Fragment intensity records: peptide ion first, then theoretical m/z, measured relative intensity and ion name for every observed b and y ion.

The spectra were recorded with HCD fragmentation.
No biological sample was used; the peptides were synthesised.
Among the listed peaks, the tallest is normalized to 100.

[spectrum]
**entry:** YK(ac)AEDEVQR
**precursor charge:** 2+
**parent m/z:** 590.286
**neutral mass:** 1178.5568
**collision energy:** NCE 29
1. 846.395	100 [y(7)+]
2. 334.176	30 [b(2)+]
3. 775.358	21 [y(6)+]
4. 508.754	11 [y(8)++]
5. 646.315	10 [y(5)+]
6. 405.213	8 [b(3)+]
7. 531.289	8 [y(4)+]
8. 1016.501	7 [y(8)+]
9. 175.119	3 [y(1)+]
10. 303.178	3 [y(2)+]
11. 402.246	3 [y(3)+]
12. 534.256	1 [b(4)+]

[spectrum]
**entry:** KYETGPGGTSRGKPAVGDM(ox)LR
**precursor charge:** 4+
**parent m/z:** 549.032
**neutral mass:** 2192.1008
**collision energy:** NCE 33
1. 607.287	100 [y(5)+]
2. 538.951	63 [y(16)+++]
3. 548.622	54 [b(17)+++]
4. 557.958	48 [y(17)+++]
5. 591.641	40 [y(18)+++]
6. 437.726	38 [y(8)++]
7. 689.009	38 [y(20)+++]
8. 660.339	29 [b(13)++]
9. 706.355	29 [y(6)+]
10. 175.119	27 [y(1)+]
11. 759.396	27 [y(15)++]
12. 836.433	27 [y(17)++]
13. 886.957	27 [y(18)++]
14. 579.277	25 [b(5)+]
15. 634.655	25 [y(19)+++]
16. 807.923	25 [y(16)++]
17. 292.166	19 [b(2)+]
18. 435.238	17 [y(3)+]
19. 550.265	15 [y(4)+]
20. 874.445	15 [y(8)+]
21. 487.593	12 [y(14)+++]
22. 529.614	12 [b(16)+++]
23. 730.886	12 [y(14)++]
24. 744.384	12 [b(15)++]
25. 777.392	12 [y(7)+]
26. 421.208	10 [b(3)+]
27. 496.592	10 [b(15)+++]
28. 530.284	10 [y(10)++]
29. 353.681	8 [y(6)++]
30. 522.256	8 [b(4)+]
31. 651.851	8 [y(12)++]
32. 288.203	6 [y(2)+]
33. 586.964	6 [b(18)+++]
34. 596.291	6 [b(12)++]
35. 702.375	6 [y(13)++]
36. 951.479	4 [y(19)++]
37. 1191.575	4 [b(12)+]
38. 472.913	2 [b(14)+++]
39. 501.774	2 [y(9)++]
40. 790.373	2 [b(8)+]
41. 793.918	2 [b(16)++]

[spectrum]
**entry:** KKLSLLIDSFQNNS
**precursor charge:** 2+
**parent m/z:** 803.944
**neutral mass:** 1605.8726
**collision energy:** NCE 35
1. 683.481	100 [b(6)+]
2. 796.565	74 [b(7)+]
3. 570.397	69 [b(5)+]
4. 370.281	58 [b(3)+]
5. 257.197	47 [b(2)+]
6. 911.592	43 [b(8)+]
7. 1145.693	40 [b(10)+]
8. 998.624	38 [b(9)+]
9. 220.093	34 [y(2)+]
10. 334.136	26 [y(3)+]
11. 457.313	26 [b(4)+]
12. 1273.751	26 [b(11)+]
13. 462.194	12 [y(4)+]
14. 694.401	12 [b(12)++]
15. 456.300	9 [b(8)++]
16. 637.379	9 [b(11)++]
17. 573.350	7 [b(10)++]
18. 499.816	6 [b(9)++]
19. 609.263	5 [y(5)+]
20. 1387.794	5 [b(12)+]
21. 106.050	4 [y(1)+]

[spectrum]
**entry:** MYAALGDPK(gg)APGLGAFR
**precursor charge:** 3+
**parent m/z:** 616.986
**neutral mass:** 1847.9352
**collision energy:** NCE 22
1. 564.320	100 [y(10)++]
2. 777.923	92 [y(15)++]
3. 717.404	72 [y(7)+]
4. 359.206	54 [y(7)++]
5. 650.344	50 [y(12)++]
6. 706.886	40 [y(13)++]
7. 742.404	37 [y(14)++]
8. 295.111	30 [b(2)+]
9. 366.148	23 [b(3)+]
10. 550.269	22 [b(5)+]
11. 437.185	20 [b(4)+]
12. 722.318	20 [b(7)+]
13. 859.455	20 [y(16)++]
14. 788.441	17 [y(8)+]
15. 1132.546	16 [b(10)+]
16. 450.246	13 [y(4)+]
17. 394.724	9 [y(8)++]
18. 621.833	9 [y(11)++]
19. 1127.632	6 [y(10)+]
20. 566.776	5 [b(10)++]
21. 620.352	5 [y(6)+]
22. 1061.508	5 [b(9)+]
23. 563.330	4 [y(5)+]
24. 607.291	4 [b(6)+]
25. 175.119	2 [y(1)+]
26. 393.224	2 [y(3)+]

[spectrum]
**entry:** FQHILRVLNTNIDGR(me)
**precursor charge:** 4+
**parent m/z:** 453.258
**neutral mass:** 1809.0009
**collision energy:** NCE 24
1. 361.183	100 [y(3)+]
2. 246.156	66 [y(2)+]
3. 561.333	61 [b(9)++]
4. 668.878	48 [b(11)++]
5. 611.856	40 [b(10)++]
6. 474.267	32 [y(4)+]
7. 504.311	17 [b(8)++]
8. 447.769	7 [b(7)++]
9. 237.637	6 [y(4)++]
10. 276.134	6 [b(2)+]
11. 413.193	6 [b(3)+]
12. 374.557	5 [b(9)+++]
13. 398.235	5 [b(6)++]
14. 588.310	5 [y(5)+]
15. 189.135	4 [y(1)+]
16. 526.277	4 [b(4)+]
17. 1007.615	4 [b(8)+]
18. 408.240	3 [b(10)+++]
19. 446.254	3 [b(11)+++]
20. 639.361	3 [b(5)+]
21. 512.299	1 [y(13)+++]
22. 586.331	1 [y(10)++]
23. 894.531	1 [b(7)+]

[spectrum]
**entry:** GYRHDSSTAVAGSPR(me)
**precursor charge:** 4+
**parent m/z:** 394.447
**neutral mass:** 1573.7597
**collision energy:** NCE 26
1. 488.218	100 [b(9)++]
2. 430.241	90 [y(4)+]
3. 501.278	84 [y(5)+]
4. 452.699	40 [b(8)++]
5. 286.187	25 [y(2)+]
6. 537.752	19 [b(10)++]
7. 975.428	17 [b(9)+]
8. 358.659	16 [b(6)++]
9. 373.219	13 [y(3)+]
10. 402.175	9 [b(7)++]
11. 189.135	7 [y(1)+]
12. 251.143	4 [y(5)++]
13. 629.279	4 [b(5)+]
14. 716.311	4 [b(6)+]
15. 143.597	3 [y(2)++]
16. 315.143	3 [b(5)++]
17. 600.346	3 [y(6)+]
18. 904.391	3 [b(8)+]
19. 187.113	2 [y(3)++]
20. 573.270	2 [b(11)++]
21. 803.343	2 [b(7)+]

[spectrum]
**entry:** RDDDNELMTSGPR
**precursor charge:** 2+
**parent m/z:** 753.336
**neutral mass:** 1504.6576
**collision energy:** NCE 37
1. 502.189	100 [b(4)+]
2. 1004.483	81 [y(9)+]
3. 387.162	65 [b(3)+]
4. 1119.510	44 [y(10)+]
5. 761.397	34 [y(7)+]
6. 858.359	32 [b(7)+]
7. 175.119	31 [y(1)+]
8. 1234.500	31 [b(11)+]
9. 1349.564	22 [y(12)+]
10. 272.135	21 [b(2)+]
11. 648.313	18 [y(6)+]
12. 989.399	15 [b(8)+]
13. 329.193	8 [y(3)+]
14. 890.440	8 [y(8)+]
15. 416.225	7 [y(4)+]
16. 517.273	7 [y(5)+]
17. 272.172	6 [y(2)+]
18. 616.232	6 [b(5)+]
19. 1090.447	6 [b(9)+]